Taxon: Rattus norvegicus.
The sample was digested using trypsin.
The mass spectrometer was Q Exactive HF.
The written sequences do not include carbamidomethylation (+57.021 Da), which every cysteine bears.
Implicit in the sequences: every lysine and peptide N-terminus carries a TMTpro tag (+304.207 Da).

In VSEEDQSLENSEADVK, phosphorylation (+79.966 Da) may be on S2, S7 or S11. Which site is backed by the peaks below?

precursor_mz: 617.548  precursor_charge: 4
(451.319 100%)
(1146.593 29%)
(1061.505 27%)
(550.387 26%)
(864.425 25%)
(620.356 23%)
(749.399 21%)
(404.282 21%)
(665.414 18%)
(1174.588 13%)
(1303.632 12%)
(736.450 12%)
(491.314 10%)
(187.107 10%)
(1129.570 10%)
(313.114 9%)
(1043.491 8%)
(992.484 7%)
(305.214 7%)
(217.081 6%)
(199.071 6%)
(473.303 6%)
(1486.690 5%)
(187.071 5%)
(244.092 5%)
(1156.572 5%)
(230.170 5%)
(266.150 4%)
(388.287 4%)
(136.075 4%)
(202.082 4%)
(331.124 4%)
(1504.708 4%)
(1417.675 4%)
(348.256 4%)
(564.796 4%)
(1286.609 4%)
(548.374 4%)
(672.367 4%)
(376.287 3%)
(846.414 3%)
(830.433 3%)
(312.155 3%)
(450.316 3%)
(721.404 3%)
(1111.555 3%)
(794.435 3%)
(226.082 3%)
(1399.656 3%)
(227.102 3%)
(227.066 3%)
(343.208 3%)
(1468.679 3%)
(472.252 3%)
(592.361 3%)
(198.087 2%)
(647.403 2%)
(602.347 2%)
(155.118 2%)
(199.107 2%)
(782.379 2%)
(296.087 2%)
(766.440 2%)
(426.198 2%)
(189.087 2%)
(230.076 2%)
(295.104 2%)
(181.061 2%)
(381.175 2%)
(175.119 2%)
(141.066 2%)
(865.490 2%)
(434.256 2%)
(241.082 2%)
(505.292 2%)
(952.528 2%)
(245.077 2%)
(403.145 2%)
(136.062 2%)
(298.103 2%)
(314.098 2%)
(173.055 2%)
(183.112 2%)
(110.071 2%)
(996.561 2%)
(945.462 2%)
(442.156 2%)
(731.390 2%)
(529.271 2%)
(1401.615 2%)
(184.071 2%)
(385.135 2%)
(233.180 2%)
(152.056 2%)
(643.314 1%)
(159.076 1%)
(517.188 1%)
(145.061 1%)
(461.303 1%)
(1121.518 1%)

S7 is the modified position, so the peptide reads VSEEDQS[Phospho]LENSEADVK. y6 at 952.528 and b9 at 1401.615 will fit S7 but will not fit S11. The assignment to S7 agrees with b3 at 620.356, b4 at 749.399 and b5 at 864.425, while the assignment to S2 does not.

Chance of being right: 99%
Assigned peaks: y1 = 451.319, y2 = 550.387, y3 = 665.414, y4 = 736.450, y5 = 865.490, y6 = 952.528, b1 = 404.282, b2 = 491.314, b3 = 620.356, b4 = 749.399, b5 = 864.425, b6 = 992.484, b9 = 1401.615, y3-H2O = 647.403, b2-H2O = 473.303, b3-H2O = 602.347, b4-H2O = 731.390, b5-H2O = 846.414, b7-H3PO4 = 1061.505, b8-H3PO4 = 1174.588, b9-H3PO4 = 1303.632, b10-H3PO4 = 1417.675, b11-H3PO4 = 1504.708, a1 = 376.287, a3 = 592.361, a4 = 721.404, int AD-CO = 159.076, int NS-H2O = 184.071, int AD = 187.071, int SE-CO = 189.087, int SE-H2O = 199.071, int NS = 202.082, int SE = 217.081, int ED-H2O = 227.066, int DQ = 244.092, int ED = 245.077, int ENS-H2O = 313.114, int ENS = 331.124, int SEAD = 403.145, whole tag = 305.214